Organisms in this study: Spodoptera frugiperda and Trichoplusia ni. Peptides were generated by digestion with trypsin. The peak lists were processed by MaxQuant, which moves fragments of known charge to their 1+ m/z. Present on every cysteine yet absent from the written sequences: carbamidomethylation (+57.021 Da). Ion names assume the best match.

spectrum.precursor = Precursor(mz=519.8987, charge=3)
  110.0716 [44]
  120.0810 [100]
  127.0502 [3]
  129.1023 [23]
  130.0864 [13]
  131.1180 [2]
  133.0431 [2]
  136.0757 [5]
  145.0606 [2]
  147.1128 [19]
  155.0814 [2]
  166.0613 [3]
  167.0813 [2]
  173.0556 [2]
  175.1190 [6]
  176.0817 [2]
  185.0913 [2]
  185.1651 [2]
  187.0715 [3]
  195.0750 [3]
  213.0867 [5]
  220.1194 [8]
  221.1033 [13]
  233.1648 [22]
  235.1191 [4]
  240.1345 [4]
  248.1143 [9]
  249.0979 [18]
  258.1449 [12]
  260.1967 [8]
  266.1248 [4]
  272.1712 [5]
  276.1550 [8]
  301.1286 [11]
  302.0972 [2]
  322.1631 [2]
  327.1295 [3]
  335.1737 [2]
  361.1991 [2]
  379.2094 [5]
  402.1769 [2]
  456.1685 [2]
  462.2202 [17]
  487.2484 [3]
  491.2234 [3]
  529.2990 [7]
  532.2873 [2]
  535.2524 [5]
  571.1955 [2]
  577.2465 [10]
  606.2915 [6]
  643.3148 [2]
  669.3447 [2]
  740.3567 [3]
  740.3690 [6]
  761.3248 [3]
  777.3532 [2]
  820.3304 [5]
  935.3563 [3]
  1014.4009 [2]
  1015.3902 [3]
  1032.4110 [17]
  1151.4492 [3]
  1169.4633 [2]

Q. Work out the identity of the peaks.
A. 120.0810 [Imm-F], 110.0716 [Imm-H], 129.1023 [y1-H2O+], 233.1648 [a2+], 147.1128 [y1+], 462.2202 [y4+], 1032.4110 [y9+], 130.0864 [y1-NH3+], 258.1449 [y2-H2O+], 577.2465 [y5+], 276.1550 [y2+], 379.2094 [int. LQH], 820.3304 [y7+], 213.0867 [int. PD], 266.1248 [int. QH], 235.1191 [int. HP], 1151.4492 [y10-H2O+], 327.1295 [int. PDN], 491.2234 [b8++], 935.3563 [y8+], 1015.3902 [y9-NH3+], 187.0715 [int. GE], 456.1685 [int. PDNE], 302.0972 [int. EN[Deamidated]G], 1169.4633 [y10+], 173.0556 [int. N[Deamidated]G], 145.0606 [int. N[Deamidated]G-CO], 571.1955 [int. PDNEN[Deamidated]], 1014.4009 [y9-H2O+], 185.0913 [int. PD-CO]

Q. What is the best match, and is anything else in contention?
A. FLQHPDNEN[Deamidated]GEEK, 0.99

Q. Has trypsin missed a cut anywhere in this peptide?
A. No site was missed.

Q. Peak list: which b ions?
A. b8.

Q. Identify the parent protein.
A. SFRICE_000167 (SFRICE_000167, A0A2H1V6Z2, Spodoptera frugiperda), residues 127 to 139.